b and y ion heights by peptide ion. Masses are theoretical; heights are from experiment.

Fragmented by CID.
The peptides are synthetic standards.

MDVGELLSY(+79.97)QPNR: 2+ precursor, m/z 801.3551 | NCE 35
247.075  1 b2
289.162  2 y2
346.143  3 b3
386.215  24 y3
403.165  15 b4
479.213  2 y7^2+
514.273  36 y4
532.207  10 b5
600.276  5 y9^2+
628.787  8 y10^2+
645.291  24 b6
678.321  14 y11^2+
735.835  6 y12^2+
757.303  50 y5
758.375  67 b7
844.335  100 y6
845.407  48 b8
957.419  51 y7
1070.503  38 y8
1088.437  22 b9
1199.546  6 y9
1216.496  24 b10
1256.567  10 y10
1355.635  2 y11
1427.591  7 b12

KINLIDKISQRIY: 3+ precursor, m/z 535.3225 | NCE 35
182.081  2 y1
226.137  5 y3^2+
242.186  2 b2
390.224  8 y6^2+
451.266  5 y3
454.272  21 y7^2+
469.313  21 b4
511.785  5 y8^2+
513.321  2 b9^2+
568.327  11 y9^2+
577.351  2 b10^2+
579.325  12 y4
582.397  8 b5
624.869  11 y10^2+
655.401  5 b11^2+
666.357  70 y5
681.891  52 y11^2+
697.424  18 b6
711.943  9 b12^2+
738.433  100 y12^2+
779.441  21 y6
825.519  15 b7
907.536  3 y7
1022.563  3 y8

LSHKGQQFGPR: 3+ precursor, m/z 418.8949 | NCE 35
175.119  2 y1
201.123  19 b2
272.172  4 y2
302.664  2 y5^2+
326.182  7 b6^2+
329.193  28 y3
338.182  4 b3
390.212  7 b7^2+
395.204  4 y7^2+
459.251  39 y8^2+
463.746  7 b8^2+
466.277  2 b4
476.262  33 y4
492.257  11 b9^2+
527.781  100 y9^2+
571.297  87 y10^2+
604.320  9 y5
651.357  2 b6
789.400  13 y7
917.495  4 y8

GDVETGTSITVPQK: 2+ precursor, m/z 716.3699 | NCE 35
275.171  2 y2
372.224  100 y3
401.167  3 b4
437.256  1 y8^2+
465.766  1 y9^2+
471.293  37 y4
502.214  5 b5
516.290  1 y10^2+
559.236  4 b6
572.340  21 y5
580.812  4 y11^2+
630.346  9 y12^2+
660.284  8 b7
685.424  33 y6
687.859  21 y13^2+
747.316  6 b8
772.456  12 y7
860.400  10 b9
873.504  9 y8
930.525  15 y9
961.447  23 b10
1031.573  14 y10
1060.516  61 b11
1157.568  2 b12
1160.616  3 y11
1285.627  5 b13

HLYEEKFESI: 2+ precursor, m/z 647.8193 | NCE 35
219.134  7 y2
251.150  66 b2
312.174  2 y5^2+
348.177  1 y3
414.214  10 b3
474.235  6 b7^2+
495.245  4 y4
538.756  37 b8^2+
543.256  17 b4
579.290  1 y9^2+
582.272  23 b9^2+
623.340  9 y5
672.299  20 b5
752.383  16 y6
800.394  15 b6
881.425  17 y7
947.462  6 b7
1044.488  100 y8
1076.505  13 b8
1157.573  15 y9

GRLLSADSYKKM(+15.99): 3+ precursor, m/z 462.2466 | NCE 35
166.053  5 y1
214.130  4 b2
220.653  4 b4^2+
264.169  2 b5^2+
293.157  14 y4^2+
294.148  11 y2
299.687  5 b6^2+
327.214  11 b3
336.673  100 y5^2+
357.201  7 b7^2+
394.186  25 y6^2+
400.717  9 b8^2+
422.243  28 y3
429.705  25 y7^2+
440.298  32 b4
473.221  5 y8^2+
482.248  2 b9^2+
527.330  28 b5
529.763  5 y9^2+
546.296  5 b10^2+
585.307  26 y4
586.305  28 y10^2+
598.367  32 b6
610.343  23 b11^2+
672.339  21 y5
713.394  75 b7
787.365  11 y6
800.426  9 b8
858.403  2 y7
963.489  9 b9
1091.584  4 b10

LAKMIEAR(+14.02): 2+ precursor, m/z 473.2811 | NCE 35
185.128  3 b2
189.135  6 y1
260.172  37 y2
313.223  10 b3
317.173  1 y5^2+
343.699  4 b6^2+
381.221  100 y6^2+
389.214  19 y3
416.739  34 y7^2+
444.264  26 b4
502.298  52 y4
557.348  9 b5
633.339  84 y5
686.391  26 b6
757.428  3 b7
761.434  14 y6
832.471  3 y7

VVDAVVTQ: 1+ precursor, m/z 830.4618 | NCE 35
248.124  2 y2
314.171  5 b3
347.193  4 y3
385.208  38 b4
446.261  3 y4
484.277  97 b5
517.298  2 y5
583.345  100 b6
632.325  4 y6
684.393  49 b7

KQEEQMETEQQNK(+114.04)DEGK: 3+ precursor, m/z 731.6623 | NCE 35
257.161  5 b2
258.127  4 b4^2+
322.156  2 b5^2+
333.177  30 y3
345.674  1 y5^2+
386.203  10 b3
387.676  4 b6^2+
402.696  5 y6^2+
448.204  44 y4
452.197  7 b7^2+
466.725  4 y7^2+
502.721  8 b8^2+
515.246  15 b4
530.755  15 y8^2+
567.243  13 b9^2+
595.276  9 y9^2+
631.272  16 b10^2+
643.305  27 b5
645.800  37 y10^2+
690.342  40 y5
695.301  27 b11^2+
710.321  15 y11^2+
752.323  4 b12^2+
774.345  31 b6
775.841  20 y12^2+
804.385  88 y6
839.870  14 y13^2+
873.392  39 b13^2+
903.388  73 b7
904.392  37 y14^2+
930.905  100 b14^2+
932.443  48 y7
968.913  25 y15^2+
995.426  64 b15^2+
1004.435  28 b8
1023.937  92 b16^2+
1032.942  39 y16^2+
1060.502  29 y8
1133.478  45 b9
1189.544  8 y9
1261.536  13 b10
1290.592  9 y10
1389.595  7 b11
1419.635  2 y11
1503.638  1 b12
1550.675  1 y12

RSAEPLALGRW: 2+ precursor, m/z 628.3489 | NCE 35
315.178  6 b3
444.220  59 b4
526.304  100 b10^2+
531.304  3 y4
602.341  6 y5
654.357  12 b6
725.394  26 b7
812.478  82 y7
838.478  24 b8
895.500  15 b9
941.520  3 y8
1012.557  6 y9
1099.589  18 y10

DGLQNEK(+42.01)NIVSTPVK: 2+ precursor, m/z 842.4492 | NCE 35
286.140  7 b3
343.234  63 y3
372.237  1 y7^2+
414.198  7 b4
444.282  30 y4
514.311  1 y9^2+
528.241  6 b5
531.314  100 y5
577.296  2 b10^2+
630.382  83 y6
635.854  2 y11^2+
657.284  15 b6
699.883  41 y12^2+
743.466  19 y7
756.425  14 y13^2+
769.396  1 b14^2+
784.936  6 y14^2+
827.389  17 b7
857.509  57 y8
941.432  6 b8
1027.615  70 y9
1054.516  48 b9
1153.585  67 b10
1156.657  34 y10
1240.617  18 b11
1270.700  75 y11
1341.664  23 b12
1398.759  6 y12
1537.786  8 b14

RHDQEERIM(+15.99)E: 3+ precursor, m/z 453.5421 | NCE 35
148.060  14 y1
205.101  16 b3^2+
269.130  30 b4^2+
282.644  2 y4^2+
294.167  14 b2
295.096  16 y2
333.651  35 b5^2+
347.165  2 y5^2+
398.173  19 b6^2+
408.180  7 y3
409.194  42 b3
411.687  5 y6^2+
475.716  28 y7^2+
532.765  40 b8^2+
537.253  7 b4
564.281  12 y4
606.283  100 b9^2+
693.324  21 y5
822.366  19 y6
950.425  5 y7